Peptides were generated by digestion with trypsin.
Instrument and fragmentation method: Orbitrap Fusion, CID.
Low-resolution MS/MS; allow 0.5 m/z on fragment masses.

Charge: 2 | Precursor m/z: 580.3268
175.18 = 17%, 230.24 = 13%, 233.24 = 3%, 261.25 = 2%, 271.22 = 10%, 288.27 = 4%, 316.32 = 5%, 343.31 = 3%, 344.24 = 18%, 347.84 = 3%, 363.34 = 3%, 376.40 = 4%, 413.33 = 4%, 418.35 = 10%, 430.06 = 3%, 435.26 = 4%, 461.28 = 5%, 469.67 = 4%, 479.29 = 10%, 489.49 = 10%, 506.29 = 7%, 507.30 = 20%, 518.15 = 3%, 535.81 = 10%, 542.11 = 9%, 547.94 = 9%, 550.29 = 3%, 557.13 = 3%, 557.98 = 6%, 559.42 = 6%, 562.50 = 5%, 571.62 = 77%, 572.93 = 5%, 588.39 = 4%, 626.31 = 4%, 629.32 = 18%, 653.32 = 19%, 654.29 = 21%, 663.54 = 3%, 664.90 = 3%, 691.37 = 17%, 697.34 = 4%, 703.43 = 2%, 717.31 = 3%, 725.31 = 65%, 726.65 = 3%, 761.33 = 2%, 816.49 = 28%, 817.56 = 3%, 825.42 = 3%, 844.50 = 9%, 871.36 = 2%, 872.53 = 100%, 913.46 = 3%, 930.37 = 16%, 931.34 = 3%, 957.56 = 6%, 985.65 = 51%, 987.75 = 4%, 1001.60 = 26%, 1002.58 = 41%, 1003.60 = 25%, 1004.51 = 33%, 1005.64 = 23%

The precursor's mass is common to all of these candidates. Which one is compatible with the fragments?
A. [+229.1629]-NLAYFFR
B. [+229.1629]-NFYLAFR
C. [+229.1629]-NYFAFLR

Answer: C, [+229.1629]-NYFAFLR. b and y ions that find a matching peak: 8 for A, 6 for B and 12 for C.

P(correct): 99%
Peak identities: y_1 175.18, y_2 288.27, y_3 435.26, y_4 506.29, y_5 653.32, y_6 816.49, b_1 344.24, b_2 507.30, b_3 654.29, b_4 725.31, b_5 872.53, b_6 985.65, y_2-NH3 271.22, y_3-NH3 418.35, a_1 316.32, a_2 479.29, a_3 626.31, a_5 844.50, a_6 957.56, p-H2O^2 571.62, y_6 iso1 817.56